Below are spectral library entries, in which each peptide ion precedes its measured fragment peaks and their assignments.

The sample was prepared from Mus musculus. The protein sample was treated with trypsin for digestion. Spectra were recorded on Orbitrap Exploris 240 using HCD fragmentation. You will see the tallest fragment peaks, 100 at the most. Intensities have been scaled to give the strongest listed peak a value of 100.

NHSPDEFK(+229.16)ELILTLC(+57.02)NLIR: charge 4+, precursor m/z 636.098
110.071 14 imm H,
120.081 37 imm F,
133.043 8 imm C(cam),
166.061 3,
169.133 3,
175.119 32 y1,
179.093 4,
187.144 14 int(LT-CO),
197.128 6 int(LT-H2O),
199.181 7 int(LI-CO),
200.139 3,
204.603 4,
207.087 3 int(HS-H2O),
215.139 9 int(LT),
224.114 7 a2,
225.098 7 int(HS),
227.175 4 int(LI),
230.170 24 tag ion,
235.082 37 b2-NH3,
252.109 100 b2,
271.176 7 y2-NH3,
274.122 4 int(LC(+57.02)),
275.080 13 int(C(+57.02)N),
288.203 7 y2,
291.120 5,
305.088 5,
310.212 3,
317.691 6,
321.130 11 b3-H2O,
322.114 18 b3-NH3,
330.269 8,
339.141 46 b3,
360.170 3,
376.276 5,
386.260 5,
388.164 13 int(LC(+57.02)N),
391.165 6,
394.726 4 y6++,
395.534 6 b8+++,
401.286 8 y3,
487.308 15 int(K(+229.16)E),
488.253 4 int(LTLC(+57.02)),
498.302 5 y4-NH3,
501.247 3 int(LC(+57.02)NL),
505.333 5 int(FK(+229.16)),
515.299 3,
515.329 28 y4,
530.798 3,
551.218 8 b5,
572.396 3,
574.312 3,
575.280 4,
583.791 5 b8-H2O++,
584.287 7 b8-NH3++,
592.797 27 b8++,
600.298 4,
600.391 4 int(K(+229.16)EL),
631.288 6,
634.375 10 int(EFK(+229.16)),
639.802 5,
643.321 4,
647.833 3,
648.311 10 b9-H2O++,
648.807 17 b9-NH3++,
657.318 59 b9++,
675.359 91 y5,
680.262 24 b6,
688.333 3,
691.351 4,
696.343 8,
699.861 7,
704.855 6 b10-H2O++,
705.350 16 b10-NH3++,
713.860 43 b10++,
747.897 3,
761.397 4 b11-H2O++,
770.402 14 b11++,
788.443 48 y6,
845.466 4,
846.458 10 int(PDEFK(+229.16)),
868.462 3 b13-H2O++,
868.965 5 b13-H2O++ isotope,
871.481 3 y7-H2O,
889.491 72 y7,
933.488 7,
975.496 31 int(PDEFK(+229.16)E),
984.565 8 y8-H2O,
1002.575 32 y8,
1060.589 8,
1062.528 16 b16-NH3++,
1088.580 25,
1115.659 10 y9,
1147.622 3,
1173.668 3,
1175.613 15 b18-NH3++,
1201.668 12,
1288.699 5,
1289.700 6,
1314.749 3,
1397.787 5
Certainty: high

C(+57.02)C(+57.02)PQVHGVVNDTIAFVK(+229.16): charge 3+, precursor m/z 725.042
110.071 58 imm H,
115.086 7,
120.081 29 imm F,
133.043 22 a1,
136.076 9,
139.050 18,
159.092 4,
161.038 5,
175.119 9,
178.064 66,
183.149 5,
187.144 4 int(TI-CO),
191.118 9 int(AF-CO),
195.087 6 int(HG),
204.080 6,
211.144 4,
213.033 5,
215.139 4 int(TI),
217.082 4 int(DT),
219.113 6 int(AF),
219.149 7,
226.118 8 int(PQ),
230.077 7 int(ND),
230.170 50 tag ion,
248.180 6,
251.151 4,
293.073 11 a2,
294.156 6 int(VHG),
313.114 8,
321.068 34 b2,
325.187 8 int(PQV),
329.146 4 int(VND),
376.276 100 y1,
393.224 5 int(VHGV),
420.168 8 b7++,
434.252 4,
455.704 5,
462.245 7 int(PQVH),
469.702 7 b8++,
473.330 8,
475.344 72 y2,
490.319 11,
501.325 4,
515.304 10,
519.267 7 int(PQVHG),
525.767 4,
546.182 5 b4,
556.284 3,
556.786 4,
561.757 13,
576.260 4 b10++,
578.337 5,
589.388 6,
590.341 7,
612.358 4,
618.335 12 int(PQVHGV),
622.295 8,
622.412 71 y3,
633.773 4 b11++,
634.275 4 b11++ isotope,
645.248 6 b5,
675.290 6 b12-H2O++,
675.354 5,
678.379 5,
692.906 5,
693.449 98 y4,
694.393 4,
697.445 5,
705.333 5,
717.406 10,
772.477 4,
776.401 8,
782.307 7 b6,
791.481 5,
804.395 23,
806.533 16 y5,
831.449 6,
835.471 7,
837.447 4,
839.328 10 b7,
889.488 3,
907.589 4 y6,
910.403 6 a8,
917.481 11,
921.993 14,
938.398 13 b8,
946.474 22,
1003.511 4,
1029.511 13,
1037.467 10 b9,
1047.521 10,
1051.570 4,
1064.558 5,
1151.517 3 b10,
1266.536 6 b11,
1291.743 5,
1292.742 6,
1294.759 5,
1349.572 7 b12-H2O,
1367.591 4 b12
Certainty: high

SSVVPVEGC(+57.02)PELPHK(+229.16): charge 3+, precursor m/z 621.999
110.071 9 imm H,
120.081 1,
133.043 7 imm C(cam),
136.075 2,
147.076 2 a2,
157.060 5 b2-H2O,
166.061 1,
169.133 39 int(VP-CO),
171.149 2,
175.071 9 b2,
175.119 5,
176.159 1,
186.087 2,
187.107 1 int(SV),
197.128 18 int(VP),
199.107 4 int(PE-CO),
201.123 2 int(VE-CO),
207.124 2 int(PH-CO),
211.108 2 int(VE-H2O),
218.059 3 int(GC(+57.02)),
227.102 17 int(PE),
228.134 2,
229.118 3 int(VE),
230.170 18 tag ion,
235.119 3 int(PH),
242.150 4,
246.127 1,
246.144 2 a3,
256.129 62 b3-H2O,
257.170 6 y2++,
274.139 23 b3,
286.139 2 int(VEG),
303.165 1,
304.161 1,
305.697 9 y3++,
313.243 1,
319.106 2,
326.171 10 int(PVE),
329.091 5 int(EGC(+57.02)-H2O),
330.270 2,
340.186 7 int(PEL),
345.213 3 a4,
347.102 6 int(EGC(+57.02)),
362.239 2 y4++,
373.207 2 b4,
376.275 51 y1,
383.192 5 int(PVEG),
386.259 2,
387.133 3 int(C(+57.02)PE),
394.202 1,
400.218 6,
401.149 1,
444.154 3 int(EGC(+57.02)P),
446.170 1 int(VEGC(+57.02)),
452.214 2,
471.348 1,
475.286 12 y6++,
491.302 2,
513.334 17 y2,
515.227 6,
523.317 2,
543.222 9 int(PVEGC(+57.02)),
546.298 1 y7-H2O++,
555.187 2,
555.301 2 y7++,
557.238 2,
572.396 3,
573.196 3,
574.297 1 int(PELPH),
583.812 2 y8++,
592.374 2 y3-H2O,
609.383 2,
610.386 100 y3,
639.328 4 y9-H2O++,
642.356 2,
648.332 5 y9++,
648.835 6 y9++ isotope,
661.316 2,
678.335 2,
686.279 2,
697.868 3 y10++,
717.471 1,
723.470 12 y4,
741.323 2,
746.393 5 y11++,
769.317 5,
777.494 3,
790.354 3,
852.512 3 y5,
854.407 2,
858.428 2,
882.402 2,
889.426 3,
949.565 33 y6,
1002.508 6,
1109.599 2 y7,
1166.618 4 y8,
1295.660 2 y9,
1296.665 2 y9 isotope,
1395.733 2
Certainty: high